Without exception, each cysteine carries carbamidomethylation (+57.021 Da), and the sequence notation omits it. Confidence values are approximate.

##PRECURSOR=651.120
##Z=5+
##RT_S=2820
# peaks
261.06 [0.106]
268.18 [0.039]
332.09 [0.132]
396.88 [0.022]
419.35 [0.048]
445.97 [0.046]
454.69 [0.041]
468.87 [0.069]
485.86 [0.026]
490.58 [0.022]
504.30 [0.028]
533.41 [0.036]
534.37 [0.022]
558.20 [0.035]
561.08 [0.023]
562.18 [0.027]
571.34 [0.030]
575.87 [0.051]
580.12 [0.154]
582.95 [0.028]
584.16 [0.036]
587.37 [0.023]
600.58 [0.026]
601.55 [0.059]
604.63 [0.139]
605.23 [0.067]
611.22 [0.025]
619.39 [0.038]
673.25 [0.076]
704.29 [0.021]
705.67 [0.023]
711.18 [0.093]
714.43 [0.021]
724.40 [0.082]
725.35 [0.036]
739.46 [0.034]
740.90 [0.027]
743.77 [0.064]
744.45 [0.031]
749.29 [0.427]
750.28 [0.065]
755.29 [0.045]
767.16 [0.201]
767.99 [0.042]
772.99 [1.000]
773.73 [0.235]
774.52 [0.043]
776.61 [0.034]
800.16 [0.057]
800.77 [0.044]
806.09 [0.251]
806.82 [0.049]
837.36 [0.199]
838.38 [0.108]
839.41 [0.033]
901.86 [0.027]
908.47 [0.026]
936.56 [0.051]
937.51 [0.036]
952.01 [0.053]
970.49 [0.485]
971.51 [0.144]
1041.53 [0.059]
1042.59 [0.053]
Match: VHVGSEDLVANNDVCQHVIVVEEYDKQR
Probability: 0.90
Runners-up: nothing close
Modified residues: only the fixed ones
Theoretical neutral mass: 3250.5677 Da
Cleavages seen: 5 of 27
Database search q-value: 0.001
Measured neutral mass: 3250.564 Da
Order taken from the database: V1-D7, N12-R28
Labelled peaks: 772.99 -> y19^3, 749.29 -> y18^3, 837.36 -> b8, 711.18 -> y17^3, 724.40 -> b7, 936.56 -> b9, 937.51 -> b9 M+1

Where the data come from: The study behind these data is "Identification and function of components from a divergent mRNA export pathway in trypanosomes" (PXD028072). Sampled organism(s): Trypanosoma cruzi Dm28c. Sample conditions: strain: Dm28c; treatment: pull-down bait TcSub2. The peptides come from proteins digested with trypsin. Instrument | LTQ Orbitrap XL ETD. Expect fragment mass errors of up to 0.5 m/z.